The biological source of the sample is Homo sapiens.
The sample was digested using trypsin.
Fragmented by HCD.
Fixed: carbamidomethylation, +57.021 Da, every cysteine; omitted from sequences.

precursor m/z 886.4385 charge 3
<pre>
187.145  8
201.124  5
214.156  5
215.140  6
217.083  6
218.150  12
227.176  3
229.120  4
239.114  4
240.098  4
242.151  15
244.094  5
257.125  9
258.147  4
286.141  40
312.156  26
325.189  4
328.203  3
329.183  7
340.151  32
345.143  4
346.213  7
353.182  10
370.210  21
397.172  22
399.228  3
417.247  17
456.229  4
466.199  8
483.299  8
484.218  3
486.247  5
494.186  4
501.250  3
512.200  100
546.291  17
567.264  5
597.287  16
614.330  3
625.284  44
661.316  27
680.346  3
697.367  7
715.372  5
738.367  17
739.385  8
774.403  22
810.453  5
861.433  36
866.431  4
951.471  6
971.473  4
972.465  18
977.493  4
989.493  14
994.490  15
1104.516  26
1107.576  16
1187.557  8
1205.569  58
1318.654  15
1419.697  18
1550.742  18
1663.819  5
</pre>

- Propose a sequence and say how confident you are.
  (-17.03)-QDIGDILQQIMTITDQSLDEAQAK
Chance of being right: 99%
Runners-up: n/a

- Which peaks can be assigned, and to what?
  internal TI-CO 187.15; y2-NH3 201.12; internal LQ-CO 214.16; internal TI 215.14; internal TD 217.08; y2 218.15; internal IL 227.18; internal DI 229.12; internal LQ 242.15; internal DQ 244.09; internal QQ 257.13; internal DIG 286.14; a3 312.16; y3-NH3 329.18; b3 340.15; internal TDQ 345.14; y3 346.21; internal LQQ 370.21; b4 397.17; internal IGDI 399.23; y4 417.25; y9-H2O^2 486.25; b5-H2O 494.19; internal QQIM 501.25; b5 512.20; y5 546.29; a6 597.29; b6 625.28; y6 661.32; b7 738.37; y7 774.40; y8 861.43; b8 866.43; y17-H2O^2 951.47; y9-H2O 971.47; y9-NH3 972.47; y9 989.49; b9 994.49; y10 1104.52; b10 1107.58; y11-H2O 1187.56; y11 1205.57; y12 1318.65; y13 1419.70; y14 1550.74; y15 1663.82